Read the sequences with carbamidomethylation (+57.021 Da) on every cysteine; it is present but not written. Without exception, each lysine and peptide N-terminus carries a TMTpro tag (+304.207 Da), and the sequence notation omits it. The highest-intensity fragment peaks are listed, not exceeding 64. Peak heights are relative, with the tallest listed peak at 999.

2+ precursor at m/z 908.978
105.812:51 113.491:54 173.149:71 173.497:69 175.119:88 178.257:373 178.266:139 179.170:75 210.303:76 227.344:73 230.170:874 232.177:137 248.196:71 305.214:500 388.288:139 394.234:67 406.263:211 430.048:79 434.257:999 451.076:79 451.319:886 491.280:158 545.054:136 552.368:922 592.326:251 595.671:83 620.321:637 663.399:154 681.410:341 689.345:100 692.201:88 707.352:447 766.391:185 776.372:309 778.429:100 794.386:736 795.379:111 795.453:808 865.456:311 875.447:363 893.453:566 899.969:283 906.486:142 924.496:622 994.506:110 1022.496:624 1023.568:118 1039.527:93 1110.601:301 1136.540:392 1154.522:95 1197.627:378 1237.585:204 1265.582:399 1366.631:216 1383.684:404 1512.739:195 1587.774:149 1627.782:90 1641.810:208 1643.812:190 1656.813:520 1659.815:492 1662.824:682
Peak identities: {"intact tag": 305.214, "a1": 406.263, "b1": 434.257, "y1": 451.319, "b2": 491.280, "y2": 552.368, "a3": 592.326, "b3": 620.321, "y3-H2O": 663.399, "y3": 681.410, "b4-H2O": 689.345, "b4": 707.352, "a5": 766.391, "b5-H2O": 776.372, "y4-NH3": 778.429, "b5": 794.386, "y4": 795.453, "a6": 865.456, "b6-H2O": 875.447, "b6": 893.453, "precursor-H2O 2+": 899.969, "y5-H2O": 906.486, "y5": 924.496, "a7": 994.506, "b7": 1022.496, "y6": 1023.568, "y7": 1110.601, "b8": 1136.540, "y8": 1197.627, "a9": 1237.585, "b9": 1265.582, "b10": 1366.631, "y10": 1383.684}
Hits:
  EGESSVENETK, 99%
PTMs: only the fixed ones
Calculated mass: 1815.9347 Da
Explained intensity: 70%
Cleavages seen: 10 of 10
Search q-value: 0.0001
Species: Mus musculus
Measured neutral mass: 1815.941 Da
Stretches of unproven order: none

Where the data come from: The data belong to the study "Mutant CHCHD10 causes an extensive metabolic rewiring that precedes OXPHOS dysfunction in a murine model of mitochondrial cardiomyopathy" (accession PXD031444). Biological source: Mus musculus. Conditions of this sample: material: heart. Digested with trypsin. MS2 spectra: HCD, acquired on Orbitrap Fusion Lumos.